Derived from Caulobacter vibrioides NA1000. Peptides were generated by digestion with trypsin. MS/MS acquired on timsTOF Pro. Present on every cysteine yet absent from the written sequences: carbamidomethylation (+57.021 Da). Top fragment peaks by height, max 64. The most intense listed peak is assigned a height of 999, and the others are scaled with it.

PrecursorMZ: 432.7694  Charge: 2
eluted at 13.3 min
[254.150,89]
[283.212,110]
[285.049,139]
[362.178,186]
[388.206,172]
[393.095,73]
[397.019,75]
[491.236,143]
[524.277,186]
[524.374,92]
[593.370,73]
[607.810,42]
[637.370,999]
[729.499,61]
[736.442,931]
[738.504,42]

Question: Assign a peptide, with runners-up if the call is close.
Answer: {"KVIVYSR": "99%"}

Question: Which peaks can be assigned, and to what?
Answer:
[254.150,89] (n/a)
[283.212,110] (n/a)
[285.049,139] (n/a)
[362.178,186] (n/a)
[388.206,172] (n/a)
[393.095,73] (n/a)
[397.019,75] (n/a)
[491.236,143] (n/a)
[524.277,186] (y(4))
[524.374,92] (n/a)
[593.370,73] (n/a)
[607.810,42] (n/a)
[637.370,999] (y(5))
[729.499,61] (n/a)
[736.442,931] (y(6))
[738.504,42] (n/a)

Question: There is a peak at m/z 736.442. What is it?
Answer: The peak at m/z 736.442 is y(6): the last 6 residues (VIVYSR), charge 1+.

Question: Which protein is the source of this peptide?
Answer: UDP-N-acetylglucosamine 4,6-dehydratase (CCNA_00233, A0A0H3C4S3), residues 41 to 47.

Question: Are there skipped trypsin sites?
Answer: The enzyme failed to cut after K1, giving a count of 1.

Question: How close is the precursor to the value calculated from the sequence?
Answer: Taking 432.7687 as the calculated m/z, the error equals +1.6 ppm.